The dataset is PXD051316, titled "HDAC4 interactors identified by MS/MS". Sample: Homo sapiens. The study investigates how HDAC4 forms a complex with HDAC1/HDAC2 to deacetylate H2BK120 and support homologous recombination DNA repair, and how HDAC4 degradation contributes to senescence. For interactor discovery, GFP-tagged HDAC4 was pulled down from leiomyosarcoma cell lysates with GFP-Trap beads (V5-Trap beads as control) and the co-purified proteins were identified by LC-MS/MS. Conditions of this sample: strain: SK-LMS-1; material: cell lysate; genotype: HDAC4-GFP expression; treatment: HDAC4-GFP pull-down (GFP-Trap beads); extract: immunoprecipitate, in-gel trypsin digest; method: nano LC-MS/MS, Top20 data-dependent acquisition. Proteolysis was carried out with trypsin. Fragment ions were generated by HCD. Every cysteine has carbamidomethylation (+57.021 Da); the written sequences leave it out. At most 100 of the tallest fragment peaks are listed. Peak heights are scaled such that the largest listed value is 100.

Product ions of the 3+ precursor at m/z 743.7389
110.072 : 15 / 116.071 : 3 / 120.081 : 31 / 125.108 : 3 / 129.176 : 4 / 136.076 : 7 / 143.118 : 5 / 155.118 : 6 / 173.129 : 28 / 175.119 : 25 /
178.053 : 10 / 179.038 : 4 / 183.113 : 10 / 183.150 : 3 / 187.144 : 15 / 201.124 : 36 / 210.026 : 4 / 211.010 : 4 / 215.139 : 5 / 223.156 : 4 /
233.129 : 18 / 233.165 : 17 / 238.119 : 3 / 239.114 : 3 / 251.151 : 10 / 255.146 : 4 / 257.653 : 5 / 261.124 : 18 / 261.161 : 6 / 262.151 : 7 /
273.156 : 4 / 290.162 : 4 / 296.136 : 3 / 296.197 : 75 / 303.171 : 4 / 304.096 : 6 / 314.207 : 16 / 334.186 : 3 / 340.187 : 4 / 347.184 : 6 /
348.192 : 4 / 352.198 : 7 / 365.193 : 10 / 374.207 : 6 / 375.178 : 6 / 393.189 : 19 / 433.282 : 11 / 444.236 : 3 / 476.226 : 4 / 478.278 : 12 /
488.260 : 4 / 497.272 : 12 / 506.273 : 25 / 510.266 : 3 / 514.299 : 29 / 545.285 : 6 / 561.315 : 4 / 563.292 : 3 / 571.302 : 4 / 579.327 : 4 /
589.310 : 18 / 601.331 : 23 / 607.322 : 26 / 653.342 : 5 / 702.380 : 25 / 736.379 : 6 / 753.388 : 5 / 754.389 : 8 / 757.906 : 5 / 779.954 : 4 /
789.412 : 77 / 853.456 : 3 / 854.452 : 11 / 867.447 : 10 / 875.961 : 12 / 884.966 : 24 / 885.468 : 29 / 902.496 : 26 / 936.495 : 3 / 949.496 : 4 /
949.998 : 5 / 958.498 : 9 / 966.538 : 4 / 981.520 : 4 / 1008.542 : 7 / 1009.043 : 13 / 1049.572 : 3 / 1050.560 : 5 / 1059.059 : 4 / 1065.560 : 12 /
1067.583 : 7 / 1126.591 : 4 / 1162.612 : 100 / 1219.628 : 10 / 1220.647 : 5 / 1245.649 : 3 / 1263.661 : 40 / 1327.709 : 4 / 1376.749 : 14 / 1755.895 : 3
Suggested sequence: LSLFPGTHLTPYLSTSPLER (confidence 0.99)
Modified residues: none; Molecular formula: C103H161N25O30; Calculated monoisotopic mass: 2228.1841 Da; Precursor error: +4.8 ppm; Intensity explained: 76%; Observed mass: 2228.195 Da; Residues whose order the peaks leave open: L1-S2, P5-H8, P17-E19
Labelled peaks:
  110.07 imm H
  120.08 imm F
  136.08 imm Y
  173.13 a2
  175.12 y1
  183.11 b2-H2O
  187.14 LT-CO internal
  201.12 b2
  215.14 LT internal
  223.16 HL-CO internal
  233.13 PY-CO internal
  233.17 LF-CO internal
  239.11 TH internal
  251.15 HL internal
  257.65 y4++
  261.12 PY internal
  261.16 LF internal
  296.14 GTH internal
  296.20 b3-H2O
  314.21 b3
  334.19 THL-H2O internal
  340.19 PLE internal
  348.19 SLF internal
  352.20 THL internal
  374.21 PYL internal
  393.19 PGTH internal
  497.27 y4-NH3
  506.27 PGTHL internal
  514.30 y4
  601.33 y5
  607.32 PGTHLT internal
  702.38 y6
  789.41 y7
  853.46 b8
  875.96 y16-H2O++
  884.97 y16++
  885.47 y8-NH3
  902.50 y8
  949.50 y17-H2O++
  950.00 y17-H2O++ M+1
  958.50 y17++
  966.54 b9
  1049.57 b10-H2O
  1065.56 y9
  1067.58 b10
  1162.61 y10
  1245.65 y11-H2O
  1263.66 y11
  1327.71 b12
  1376.75 y12